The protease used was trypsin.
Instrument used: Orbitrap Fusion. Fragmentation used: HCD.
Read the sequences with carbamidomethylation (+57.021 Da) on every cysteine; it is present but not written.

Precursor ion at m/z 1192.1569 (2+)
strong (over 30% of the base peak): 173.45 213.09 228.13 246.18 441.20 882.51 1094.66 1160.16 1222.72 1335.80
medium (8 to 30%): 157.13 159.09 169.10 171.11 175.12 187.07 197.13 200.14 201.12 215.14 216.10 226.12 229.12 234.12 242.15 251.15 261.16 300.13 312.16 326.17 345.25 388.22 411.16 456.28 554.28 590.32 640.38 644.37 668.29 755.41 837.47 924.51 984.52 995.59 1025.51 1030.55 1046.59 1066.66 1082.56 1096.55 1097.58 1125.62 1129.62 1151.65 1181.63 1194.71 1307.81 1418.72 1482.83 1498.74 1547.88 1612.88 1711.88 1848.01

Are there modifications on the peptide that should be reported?
Yes; oxidation on M13.

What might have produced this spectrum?
ALEGLRLELVQLM[+15.9949]EQGNQVVK
Reliability: confident
Competing matches: none

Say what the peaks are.
y2 at 246.18 | y3 at 345.25 | y6 at 644.37 | b6 at 640.38 | b8 at 882.51 | b9 at 995.59 | b10 at 1094.66 | b11 at 1222.72 | b12 at 1335.80 | b13 at 1482.83 | y4-NH3 at 456.28 | y7-NH3 at 755.41 | y9-CH4SO at 984.52 | b14-CH4SO at 1547.88 | a2 at 157.13 | a10 at 1066.66 | a12 at 1307.81 | precursor-CH4SO++ at 1160.16 | int(QGN) at 300.13

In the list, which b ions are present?
b6, b8, b9, b10, b11, b12 and b13.

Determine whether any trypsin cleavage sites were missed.
missed=1; after R6.

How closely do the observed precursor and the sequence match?
The theoretical m/z is 1192.1543, which gives an error of +2.2 ppm.